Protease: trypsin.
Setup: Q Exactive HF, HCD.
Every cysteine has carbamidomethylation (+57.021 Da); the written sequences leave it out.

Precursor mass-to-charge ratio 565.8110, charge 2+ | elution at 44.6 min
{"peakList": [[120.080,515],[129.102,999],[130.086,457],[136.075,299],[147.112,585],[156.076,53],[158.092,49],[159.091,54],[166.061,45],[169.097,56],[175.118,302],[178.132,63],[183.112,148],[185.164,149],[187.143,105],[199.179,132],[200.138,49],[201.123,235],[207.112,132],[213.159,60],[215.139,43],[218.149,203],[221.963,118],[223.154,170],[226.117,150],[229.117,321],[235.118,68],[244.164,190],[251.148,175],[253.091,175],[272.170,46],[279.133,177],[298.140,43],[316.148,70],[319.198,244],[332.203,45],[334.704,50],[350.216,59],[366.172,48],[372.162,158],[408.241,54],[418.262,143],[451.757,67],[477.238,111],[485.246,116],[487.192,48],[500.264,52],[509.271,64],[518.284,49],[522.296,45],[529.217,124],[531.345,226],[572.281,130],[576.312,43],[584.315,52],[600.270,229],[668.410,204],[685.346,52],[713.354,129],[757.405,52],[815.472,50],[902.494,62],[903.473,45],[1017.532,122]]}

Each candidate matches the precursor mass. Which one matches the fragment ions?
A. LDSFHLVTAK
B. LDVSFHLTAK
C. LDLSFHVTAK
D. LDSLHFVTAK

A

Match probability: 99%
Peak annotations: 120.080 = imm(F), 129.102 = y1-18, 130.086 = y1-17, 147.112 = y1, 185.164 = internal LV-28, 200.138 = y2-18, 201.123 = a2, 213.159 = internal LV, 218.149 = y2, 223.154 = internal HL-28, 229.117 = b2, 251.148 = internal HL, 298.140 = b3-18, 316.148 = b3, 319.198 = y3, 334.704 = y6^2, 350.216 = internal HLV, 372.162 = internal SFH, 408.241 = y7^2, 418.262 = y4, 451.757 = y8^2, 485.246 = internal SFHL, 487.192 = internal DSFH, 500.264 = y9-18^2, 509.271 = y9^2, 531.345 = y5, 572.281 = a5, 600.270 = b5, 668.410 = y6, 713.354 = b6, 815.472 = y7, 902.494 = y8, 1017.532 = y9